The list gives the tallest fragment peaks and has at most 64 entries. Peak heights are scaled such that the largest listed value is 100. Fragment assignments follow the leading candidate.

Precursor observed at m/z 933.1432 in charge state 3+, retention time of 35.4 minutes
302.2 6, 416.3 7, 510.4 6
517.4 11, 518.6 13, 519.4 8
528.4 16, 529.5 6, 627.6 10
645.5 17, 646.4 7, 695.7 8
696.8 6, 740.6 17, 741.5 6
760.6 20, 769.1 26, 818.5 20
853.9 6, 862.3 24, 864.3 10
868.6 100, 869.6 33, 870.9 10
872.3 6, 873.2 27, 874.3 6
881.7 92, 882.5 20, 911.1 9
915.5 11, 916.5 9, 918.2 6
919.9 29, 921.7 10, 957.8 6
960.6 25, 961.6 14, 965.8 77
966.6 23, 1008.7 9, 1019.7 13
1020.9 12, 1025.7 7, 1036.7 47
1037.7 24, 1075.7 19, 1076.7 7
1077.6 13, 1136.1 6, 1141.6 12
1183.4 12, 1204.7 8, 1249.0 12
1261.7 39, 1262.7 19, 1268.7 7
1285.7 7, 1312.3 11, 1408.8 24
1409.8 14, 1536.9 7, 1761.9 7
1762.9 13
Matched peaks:
416.3 y3 +IQR
517.4 y4 +T
645.5 y5 +Q
960.6 y8 +SLD
1075.7 y9 +D
1204.7 y10 +E
1261.7 y11 +G
1408.8 y12 +F
1761.9 y15 +PQQ
881.7 y15 2+
965.8 y17 2+ +PA
528.4 b4
740.6 b6 +VL
868.6 b7 +Q
1036.7 b9 +PA
695.7 b12 2+ +PQQ
862.3 b15 2+ +FGE
919.9 b16 2+ +D
1019.7 b18 2+ +SL
1312.3 b23 2+
510.4 b4-H2O
1008.7 a9
627.6 b5 or y5-H2O
769.1 y13 2+ or b13 2+
529.5 b4 isotope
646.4 y5 isotope
741.5 b6 isotope
869.6 b7 isotope
961.6 y8 isotope
1037.7 b9 isotope
1076.7 y9 isotope
1262.7 y11 isotope
1409.8 y12 isotope
Rank 1: KRQDVLQPAPQQFGEDSLDQTIQR
Est. probability: 99%
Modifications: none
Precursor mass error: -2.7 ppm
Bonds covered: 14 of 23
Precursor neutral mass: 2796.408 Da

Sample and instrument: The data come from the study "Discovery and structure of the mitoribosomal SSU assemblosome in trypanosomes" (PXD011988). Biological source: Trypanosoma brucei brucei TREU927. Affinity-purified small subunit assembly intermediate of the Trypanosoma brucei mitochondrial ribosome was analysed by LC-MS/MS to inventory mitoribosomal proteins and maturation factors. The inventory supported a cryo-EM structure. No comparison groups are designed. Sample details: strain: TREU927; material: affinity-purified mitoribosomal small subunit assembly intermediate. The proteins had been digested by trypsin. Analysis was carried out on LTQ Orbitrap Elite. MS2 resolution: low (0.5 m/z tolerance).